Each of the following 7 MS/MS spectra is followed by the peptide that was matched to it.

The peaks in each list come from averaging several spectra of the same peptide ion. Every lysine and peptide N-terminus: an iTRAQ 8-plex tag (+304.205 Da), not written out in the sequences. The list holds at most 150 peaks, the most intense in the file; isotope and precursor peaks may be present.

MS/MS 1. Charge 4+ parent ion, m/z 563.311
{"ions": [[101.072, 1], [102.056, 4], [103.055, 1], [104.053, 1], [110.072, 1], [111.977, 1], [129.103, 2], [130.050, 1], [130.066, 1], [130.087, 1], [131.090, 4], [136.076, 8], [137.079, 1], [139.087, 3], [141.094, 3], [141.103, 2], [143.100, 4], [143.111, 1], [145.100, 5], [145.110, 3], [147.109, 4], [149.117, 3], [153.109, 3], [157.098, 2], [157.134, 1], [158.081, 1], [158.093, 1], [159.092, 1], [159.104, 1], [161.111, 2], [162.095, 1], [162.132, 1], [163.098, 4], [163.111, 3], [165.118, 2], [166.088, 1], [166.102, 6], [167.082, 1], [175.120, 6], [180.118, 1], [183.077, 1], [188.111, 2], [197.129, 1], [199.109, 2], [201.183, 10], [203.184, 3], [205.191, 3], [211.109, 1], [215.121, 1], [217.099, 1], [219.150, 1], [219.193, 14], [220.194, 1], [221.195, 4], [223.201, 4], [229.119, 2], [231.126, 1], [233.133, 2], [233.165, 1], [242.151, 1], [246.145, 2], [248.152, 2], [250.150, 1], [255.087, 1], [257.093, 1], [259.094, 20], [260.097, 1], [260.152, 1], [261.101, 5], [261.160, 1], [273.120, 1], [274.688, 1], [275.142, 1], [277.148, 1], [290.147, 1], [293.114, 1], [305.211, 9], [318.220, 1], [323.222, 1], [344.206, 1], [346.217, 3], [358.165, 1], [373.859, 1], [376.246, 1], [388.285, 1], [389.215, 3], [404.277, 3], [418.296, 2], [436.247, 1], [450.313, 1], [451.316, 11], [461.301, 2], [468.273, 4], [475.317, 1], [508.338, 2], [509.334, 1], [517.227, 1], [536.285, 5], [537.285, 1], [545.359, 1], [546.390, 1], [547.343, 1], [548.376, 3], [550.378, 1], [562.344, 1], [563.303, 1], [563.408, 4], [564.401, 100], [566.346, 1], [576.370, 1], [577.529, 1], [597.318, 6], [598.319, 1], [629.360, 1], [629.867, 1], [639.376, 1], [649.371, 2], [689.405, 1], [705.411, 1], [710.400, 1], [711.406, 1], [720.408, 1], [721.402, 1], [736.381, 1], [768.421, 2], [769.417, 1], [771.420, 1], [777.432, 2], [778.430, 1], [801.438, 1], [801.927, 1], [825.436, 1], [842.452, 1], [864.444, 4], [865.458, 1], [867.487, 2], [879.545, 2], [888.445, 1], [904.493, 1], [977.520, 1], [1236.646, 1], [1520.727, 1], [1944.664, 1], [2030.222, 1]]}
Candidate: YEIDKESGALFVDR
Confidence: secure
Alternatives: none
Peak identities: 102.056: imm E, 136.076: imm Y, 137.079: imm Y isotope, 158.093: y1-17, 175.120: y1, 273.120: y2-17, 290.147: y2, 305.211: whole tag, 389.215: y3, 468.273: b1, 536.285: y4, 537.285: y4 isotope, 597.318: b2, 598.319: b2 isotope, 649.371: y5, 710.400: b3, 720.408: y6, 777.432: y7, 778.430: y7 isotope, 801.438: b9^2, 801.927: b9^2 isotope, 825.436: b4

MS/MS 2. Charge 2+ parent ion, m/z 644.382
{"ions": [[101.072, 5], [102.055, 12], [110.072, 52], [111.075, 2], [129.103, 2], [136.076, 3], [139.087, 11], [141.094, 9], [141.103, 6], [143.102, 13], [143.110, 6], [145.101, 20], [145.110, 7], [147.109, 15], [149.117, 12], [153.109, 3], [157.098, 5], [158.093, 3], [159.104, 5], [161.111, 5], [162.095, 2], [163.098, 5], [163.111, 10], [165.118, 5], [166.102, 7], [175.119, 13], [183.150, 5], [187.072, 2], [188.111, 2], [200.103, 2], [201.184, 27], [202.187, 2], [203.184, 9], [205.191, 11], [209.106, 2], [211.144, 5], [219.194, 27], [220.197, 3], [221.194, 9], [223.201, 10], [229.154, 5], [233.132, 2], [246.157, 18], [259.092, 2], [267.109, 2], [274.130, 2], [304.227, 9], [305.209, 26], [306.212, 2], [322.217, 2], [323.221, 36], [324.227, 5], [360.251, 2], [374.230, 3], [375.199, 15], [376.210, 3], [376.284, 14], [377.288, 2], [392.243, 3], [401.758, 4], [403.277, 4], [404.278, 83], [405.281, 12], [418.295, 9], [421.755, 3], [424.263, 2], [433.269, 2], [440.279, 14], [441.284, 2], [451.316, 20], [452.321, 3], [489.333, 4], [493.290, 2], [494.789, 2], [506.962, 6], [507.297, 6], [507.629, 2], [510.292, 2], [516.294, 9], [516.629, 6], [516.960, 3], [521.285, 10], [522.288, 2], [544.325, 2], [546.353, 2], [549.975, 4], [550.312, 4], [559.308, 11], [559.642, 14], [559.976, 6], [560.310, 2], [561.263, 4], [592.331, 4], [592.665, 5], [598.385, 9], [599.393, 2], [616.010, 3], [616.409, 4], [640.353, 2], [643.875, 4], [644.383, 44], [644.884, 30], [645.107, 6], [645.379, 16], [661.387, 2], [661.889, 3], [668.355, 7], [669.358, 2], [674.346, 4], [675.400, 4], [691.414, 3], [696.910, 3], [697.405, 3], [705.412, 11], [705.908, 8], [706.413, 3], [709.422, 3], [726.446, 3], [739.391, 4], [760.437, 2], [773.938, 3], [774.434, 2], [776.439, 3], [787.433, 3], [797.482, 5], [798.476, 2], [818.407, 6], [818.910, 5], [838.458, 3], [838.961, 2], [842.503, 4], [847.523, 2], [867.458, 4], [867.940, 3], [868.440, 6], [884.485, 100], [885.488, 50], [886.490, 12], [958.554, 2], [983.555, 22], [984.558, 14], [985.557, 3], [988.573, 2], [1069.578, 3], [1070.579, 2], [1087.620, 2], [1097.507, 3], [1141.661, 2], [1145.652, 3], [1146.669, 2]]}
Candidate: VPIIADEAR
Confidence: secure
Alternatives: none
Peak identities: 102.055: imm E, 158.093: y1-17, 175.119: y1, 246.157: y2, 305.209: whole tag, 306.212: whole tag isotope, 324.227: int PII, 375.199: y3, 376.210: y3 isotope, 376.284: a1, 377.288: a1 isotope, 404.278: b1, 405.281: b1 isotope, 510.292: int PIIAD, 561.263: y5, 644.383: parent^2, 644.884: parent^2 isotope, 645.379: parent^2 2nd isotope, 674.346: y6, 787.433: y7, 867.458: y8-17, 884.485: y8, 885.488: y8 isotope, 886.490: y8 2nd isotope

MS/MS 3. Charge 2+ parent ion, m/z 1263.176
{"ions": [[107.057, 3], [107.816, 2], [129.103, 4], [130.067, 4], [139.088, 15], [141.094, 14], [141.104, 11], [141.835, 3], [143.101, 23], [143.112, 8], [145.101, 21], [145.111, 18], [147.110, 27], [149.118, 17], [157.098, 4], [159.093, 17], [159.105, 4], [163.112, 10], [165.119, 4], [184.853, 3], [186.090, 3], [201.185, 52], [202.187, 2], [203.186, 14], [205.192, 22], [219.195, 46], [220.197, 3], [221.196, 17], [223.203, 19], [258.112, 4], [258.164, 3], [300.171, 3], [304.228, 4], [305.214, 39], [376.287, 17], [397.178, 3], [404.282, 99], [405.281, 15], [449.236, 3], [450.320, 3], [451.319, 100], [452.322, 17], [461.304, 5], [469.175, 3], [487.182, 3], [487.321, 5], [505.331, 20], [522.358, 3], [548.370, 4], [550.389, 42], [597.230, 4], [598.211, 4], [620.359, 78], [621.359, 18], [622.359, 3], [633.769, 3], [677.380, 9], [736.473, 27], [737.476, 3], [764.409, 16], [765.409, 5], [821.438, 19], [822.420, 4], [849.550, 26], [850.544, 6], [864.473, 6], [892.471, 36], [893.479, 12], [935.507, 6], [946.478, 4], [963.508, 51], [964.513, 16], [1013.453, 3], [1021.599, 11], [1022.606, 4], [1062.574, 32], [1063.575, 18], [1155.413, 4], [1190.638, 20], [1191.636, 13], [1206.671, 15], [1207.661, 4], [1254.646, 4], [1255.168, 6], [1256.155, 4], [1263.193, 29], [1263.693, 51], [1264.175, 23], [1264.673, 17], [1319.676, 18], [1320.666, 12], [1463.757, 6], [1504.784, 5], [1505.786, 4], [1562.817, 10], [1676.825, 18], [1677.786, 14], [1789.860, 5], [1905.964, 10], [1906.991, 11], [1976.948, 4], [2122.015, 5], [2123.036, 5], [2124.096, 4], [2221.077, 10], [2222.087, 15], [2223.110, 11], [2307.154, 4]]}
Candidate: VTDGSGAAVQEGQGDLWVK
Confidence: secure
Alternatives: none
Peak identities: 159.093: imm W, 186.090: int GQ, 258.112: int QE, 300.171: int LW, 305.214: whole tag, 376.287: a1, 404.282: b1, 405.281: b1 isotope, 451.319: y1, 452.322: y1 isotope, 487.321: b2-18, 505.331: b2, 550.389: y2, 620.359: b3, 621.359: b3 isotope, 622.359: b3 2nd isotope, 677.380: b4, 736.473: y3, 737.476: y3 isotope, 764.409: b5, 765.409: b5 isotope, 821.438: b6, 849.550: y4, 850.544: y4 isotope, 864.473: a7, 892.471: b7, 893.479: b7 isotope, 935.507: a8, 963.508: b8, 964.513: b8 isotope, 1021.599: y6, 1022.606: y6 isotope, 1062.574: b9, 1063.575: b9 isotope, 1190.638: b10, 1191.636: b10 isotope, 1206.671: y8, 1207.661: y8 isotope, 1254.646: parent-17^2, 1255.168: parent-17^2 isotope, 1263.193: parent^2, 1263.693: parent^2 isotope, 1264.175: parent^2 2nd isotope, 1264.673: parent^2 3rd isotope, 1319.676: b11, 1320.666: b11 isotope, 1463.757: y10, 1504.784: b13, 1505.786: b13 isotope, 1676.825: b15, 1789.860: b16, 1905.964: y16, 1906.991: y16 isotope

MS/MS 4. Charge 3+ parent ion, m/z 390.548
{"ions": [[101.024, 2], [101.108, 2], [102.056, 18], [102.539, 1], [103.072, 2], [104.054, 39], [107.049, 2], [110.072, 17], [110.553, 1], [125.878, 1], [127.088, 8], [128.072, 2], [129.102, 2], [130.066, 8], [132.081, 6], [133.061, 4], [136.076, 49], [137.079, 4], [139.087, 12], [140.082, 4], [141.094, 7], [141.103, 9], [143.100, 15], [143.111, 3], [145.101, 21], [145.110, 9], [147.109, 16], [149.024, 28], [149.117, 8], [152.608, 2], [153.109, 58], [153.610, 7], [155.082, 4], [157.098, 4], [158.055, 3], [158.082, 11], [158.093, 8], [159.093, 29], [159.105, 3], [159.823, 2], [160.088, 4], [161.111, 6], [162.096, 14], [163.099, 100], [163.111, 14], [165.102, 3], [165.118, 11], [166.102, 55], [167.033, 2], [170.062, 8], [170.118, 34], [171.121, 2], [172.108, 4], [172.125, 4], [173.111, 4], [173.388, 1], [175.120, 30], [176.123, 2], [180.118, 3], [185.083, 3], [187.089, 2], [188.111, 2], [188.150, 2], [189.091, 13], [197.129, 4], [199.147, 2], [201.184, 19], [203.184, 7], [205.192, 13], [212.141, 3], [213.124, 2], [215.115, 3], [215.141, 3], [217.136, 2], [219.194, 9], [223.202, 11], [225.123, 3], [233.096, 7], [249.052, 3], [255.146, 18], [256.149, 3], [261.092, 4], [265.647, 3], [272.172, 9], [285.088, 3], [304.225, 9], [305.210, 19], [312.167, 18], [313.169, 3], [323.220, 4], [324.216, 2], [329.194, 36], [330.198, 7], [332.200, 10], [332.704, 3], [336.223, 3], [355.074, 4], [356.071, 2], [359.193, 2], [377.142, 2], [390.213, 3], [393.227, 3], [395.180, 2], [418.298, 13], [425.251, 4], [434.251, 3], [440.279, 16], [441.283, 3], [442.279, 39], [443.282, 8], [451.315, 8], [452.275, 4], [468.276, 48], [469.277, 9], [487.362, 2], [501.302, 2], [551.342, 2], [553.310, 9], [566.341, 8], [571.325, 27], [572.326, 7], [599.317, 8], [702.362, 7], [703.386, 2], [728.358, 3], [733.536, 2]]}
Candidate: YMELGPR
Confidence: secure
Alternatives: none
Peak identities: 102.056: imm E, 104.054: imm M, 136.076: imm Y, 137.079: imm Y isotope, 158.093: y1-17, 165.102: y3^2, 175.120: y1, 176.123: y1 isotope, 255.146: y2-17, 256.149: y2-17 isotope, 272.172: y2, 305.210: whole tag, 312.167: y3-17, 313.169: y3-17 isotope, 329.194: y3, 330.198: y3 isotope, 425.251: y4-17, 440.279: a1, 441.283: a1 isotope, 442.279: y4, 443.282: y4 isotope, 468.276: b1, 469.277: b1 isotope, 553.310: y5-18, 571.325: y5, 572.326: y5 isotope, 599.317: b2, 702.362: y6, 728.358: b3

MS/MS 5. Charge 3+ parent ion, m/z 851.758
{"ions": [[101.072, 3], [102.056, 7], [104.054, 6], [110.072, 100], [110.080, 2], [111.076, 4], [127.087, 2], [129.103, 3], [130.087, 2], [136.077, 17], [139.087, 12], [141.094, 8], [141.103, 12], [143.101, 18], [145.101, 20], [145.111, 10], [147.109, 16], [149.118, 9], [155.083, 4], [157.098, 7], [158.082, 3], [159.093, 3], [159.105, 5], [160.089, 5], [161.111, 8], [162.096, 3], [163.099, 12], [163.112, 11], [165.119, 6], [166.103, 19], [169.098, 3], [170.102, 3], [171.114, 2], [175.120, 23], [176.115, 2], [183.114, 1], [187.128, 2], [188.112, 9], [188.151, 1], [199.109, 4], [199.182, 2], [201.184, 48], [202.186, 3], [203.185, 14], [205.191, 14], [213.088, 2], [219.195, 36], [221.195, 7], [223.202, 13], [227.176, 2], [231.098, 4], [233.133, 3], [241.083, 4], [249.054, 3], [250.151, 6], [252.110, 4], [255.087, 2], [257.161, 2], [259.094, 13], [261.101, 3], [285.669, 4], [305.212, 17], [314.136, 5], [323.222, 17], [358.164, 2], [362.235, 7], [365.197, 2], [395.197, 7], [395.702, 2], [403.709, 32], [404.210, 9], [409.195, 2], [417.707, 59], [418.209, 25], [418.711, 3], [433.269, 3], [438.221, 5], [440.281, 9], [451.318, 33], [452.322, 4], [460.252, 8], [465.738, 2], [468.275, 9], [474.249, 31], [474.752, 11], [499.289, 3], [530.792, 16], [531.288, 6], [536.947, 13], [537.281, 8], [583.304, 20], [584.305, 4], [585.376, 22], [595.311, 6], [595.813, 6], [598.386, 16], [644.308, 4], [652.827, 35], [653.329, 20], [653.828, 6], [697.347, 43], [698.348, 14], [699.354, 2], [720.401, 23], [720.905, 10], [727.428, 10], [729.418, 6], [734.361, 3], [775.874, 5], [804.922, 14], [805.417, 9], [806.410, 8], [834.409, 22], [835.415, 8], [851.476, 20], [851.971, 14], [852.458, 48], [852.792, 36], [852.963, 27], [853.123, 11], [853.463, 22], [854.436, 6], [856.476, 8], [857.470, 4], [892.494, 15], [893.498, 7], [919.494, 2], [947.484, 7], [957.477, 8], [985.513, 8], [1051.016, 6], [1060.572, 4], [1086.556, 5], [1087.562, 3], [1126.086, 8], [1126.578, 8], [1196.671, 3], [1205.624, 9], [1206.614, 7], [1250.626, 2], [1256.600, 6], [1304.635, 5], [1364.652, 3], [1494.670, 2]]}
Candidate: YDNHLLEDYTEEEFK
Confidence: secure
Alternatives: none
Peak identities: 102.056: imm E, 110.072: imm H, 111.076: imm H isotope, 136.077: imm Y, 199.182: int LL-28, 213.088: int TE-18, 227.176: int LL, 231.098: int TE, 241.083: int EE-18, 252.110: int NH, 259.094: int EE, 305.212: whole tag, 358.164: int LED, 365.197: int NHL, 409.195: b4-17^2, 417.707: b4^2, 418.209: b4^2 isotope, 418.711: b4^2 2nd isotope, 440.281: a1, 451.318: y1, 452.322: y1 isotope, 465.738: b5-17^2, 468.275: b1, 474.249: b5^2, 474.752: b5^2 isotope, 530.792: b6^2, 531.288: b6^2 isotope, 583.304: b2, 584.305: b2 isotope, 595.311: b7^2, 595.813: b7^2 isotope, 598.386: y2, 644.308: b8-17^2, 652.827: b8^2, 653.329: b8^2 isotope, 653.828: b8^2 2nd isotope, 697.347: b3, 698.348: b3 isotope, 699.354: b3 2nd isotope, 727.428: y3, 734.361: b9^2, 775.874: b10-18^2, 806.410: a4, 834.409: b4, 835.415: b4 isotope, 856.476: y4, 857.470: y4 isotope, 919.494: a5, 947.484: b5, 985.513: y5, 1060.572: b6, 1086.556: y6, 1087.562: y6 isotope, 1304.635: b8, 1364.652: y8

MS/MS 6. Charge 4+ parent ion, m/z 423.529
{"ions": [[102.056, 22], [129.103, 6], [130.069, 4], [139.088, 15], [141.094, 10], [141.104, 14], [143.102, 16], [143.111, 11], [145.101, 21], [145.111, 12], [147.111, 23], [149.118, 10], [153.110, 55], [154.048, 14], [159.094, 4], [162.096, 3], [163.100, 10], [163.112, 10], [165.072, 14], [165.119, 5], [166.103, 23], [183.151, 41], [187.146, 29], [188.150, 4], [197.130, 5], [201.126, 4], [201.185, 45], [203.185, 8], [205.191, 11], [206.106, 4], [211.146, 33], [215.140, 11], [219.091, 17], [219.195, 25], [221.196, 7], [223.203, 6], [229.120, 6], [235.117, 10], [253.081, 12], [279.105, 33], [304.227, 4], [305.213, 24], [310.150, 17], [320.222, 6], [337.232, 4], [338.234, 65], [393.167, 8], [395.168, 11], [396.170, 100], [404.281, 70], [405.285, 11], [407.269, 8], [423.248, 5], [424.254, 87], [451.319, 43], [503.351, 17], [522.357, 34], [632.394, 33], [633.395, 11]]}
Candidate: VVEPLITLAK
Confidence: secure
Alternatives: none
Peak identities: 102.056: imm E, 305.213: whole tag, 404.281: b1, 405.285: b1 isotope, 451.319: y1, 503.351: b2, 522.357: y2, 632.394: b3, 633.395: b3 isotope

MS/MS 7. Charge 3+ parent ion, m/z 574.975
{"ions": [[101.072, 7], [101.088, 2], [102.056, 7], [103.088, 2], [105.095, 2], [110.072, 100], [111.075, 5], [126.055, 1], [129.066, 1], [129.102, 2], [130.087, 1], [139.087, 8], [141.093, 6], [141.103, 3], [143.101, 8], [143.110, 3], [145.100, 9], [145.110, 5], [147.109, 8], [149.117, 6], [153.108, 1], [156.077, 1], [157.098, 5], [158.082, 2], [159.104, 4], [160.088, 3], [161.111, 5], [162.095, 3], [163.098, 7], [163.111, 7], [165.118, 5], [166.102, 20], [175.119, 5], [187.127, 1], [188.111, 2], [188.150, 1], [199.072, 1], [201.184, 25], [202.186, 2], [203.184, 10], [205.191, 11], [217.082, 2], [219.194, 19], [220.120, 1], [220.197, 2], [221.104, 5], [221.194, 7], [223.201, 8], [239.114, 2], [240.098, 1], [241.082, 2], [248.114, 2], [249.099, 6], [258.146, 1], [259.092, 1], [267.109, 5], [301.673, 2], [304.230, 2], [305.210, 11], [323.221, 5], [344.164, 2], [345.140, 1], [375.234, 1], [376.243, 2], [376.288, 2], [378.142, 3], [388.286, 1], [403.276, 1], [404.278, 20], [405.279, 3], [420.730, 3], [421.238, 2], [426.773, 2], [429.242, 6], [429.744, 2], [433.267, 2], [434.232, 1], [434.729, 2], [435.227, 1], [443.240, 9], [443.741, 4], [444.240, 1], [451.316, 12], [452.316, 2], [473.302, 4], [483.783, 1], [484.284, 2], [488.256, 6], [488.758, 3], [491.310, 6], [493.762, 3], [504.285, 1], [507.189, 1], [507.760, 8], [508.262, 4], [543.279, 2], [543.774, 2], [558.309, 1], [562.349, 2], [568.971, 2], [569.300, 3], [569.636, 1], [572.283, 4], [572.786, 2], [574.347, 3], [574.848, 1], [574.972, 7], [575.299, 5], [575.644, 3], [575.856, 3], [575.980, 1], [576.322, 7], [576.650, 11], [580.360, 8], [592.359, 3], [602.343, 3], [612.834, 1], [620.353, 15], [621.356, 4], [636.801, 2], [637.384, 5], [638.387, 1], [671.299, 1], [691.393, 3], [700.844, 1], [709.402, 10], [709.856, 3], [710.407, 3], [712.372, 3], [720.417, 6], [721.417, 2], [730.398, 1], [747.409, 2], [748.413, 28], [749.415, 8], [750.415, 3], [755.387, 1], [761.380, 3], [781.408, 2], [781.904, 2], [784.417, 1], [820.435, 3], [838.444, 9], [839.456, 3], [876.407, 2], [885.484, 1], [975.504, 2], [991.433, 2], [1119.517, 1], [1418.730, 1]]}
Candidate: VSEQHEEEK
Confidence: secure
Alternatives: none
Peak identities: 101.072: imm Q, 102.056: imm E, 110.072: imm H, 111.075: imm H isotope, 199.072: int SE-18, 217.082: int SE, 239.114: int HE-28, 241.082: int EE-18, 249.099: int HE-18, 259.092: int EE, 267.109: int HE, 305.210: whole tag, 345.140: int SEQ, 376.288: a1, 404.278: b1, 405.279: b1 isotope, 434.232: b5-18^2, 434.729: b5-17^2, 435.227: b5-17^2 isotope, 443.240: b5^2, 443.741: b5^2 isotope, 444.240: b5^2 2nd isotope, 451.316: y1, 452.316: y1 isotope, 473.302: b2-18, 488.256: y5^2, 488.758: y5^2 isotope, 491.310: b2, 507.760: b6^2, 508.262: b6^2 isotope, 543.279: y6-18^2, 543.774: y6-17^2, 562.349: y2-18, 568.971: parent-18^3, 569.300: parent-17^3, 569.636: parent-17^3 isotope, 572.283: b7^2, 572.786: b7^2 isotope, 574.972: parent^3, 575.299: parent^3 isotope, 580.360: y2, 592.359: a3, 602.343: b3-18, 620.353: b3, 621.356: b3 isotope, 636.801: b8^2, 691.393: y3-18, 709.402: y3, 710.407: y3 isotope, 720.417: a4, 721.417: a4 isotope, 730.398: b4-18, 748.413: b4, 749.415: b4 isotope, 750.415: b4 2nd isotope, 820.435: y4-18, 838.444: y4, 839.456: y4 isotope, 975.504: y5

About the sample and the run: Sample organism: Escherichia coli. Fragmentation: HCD.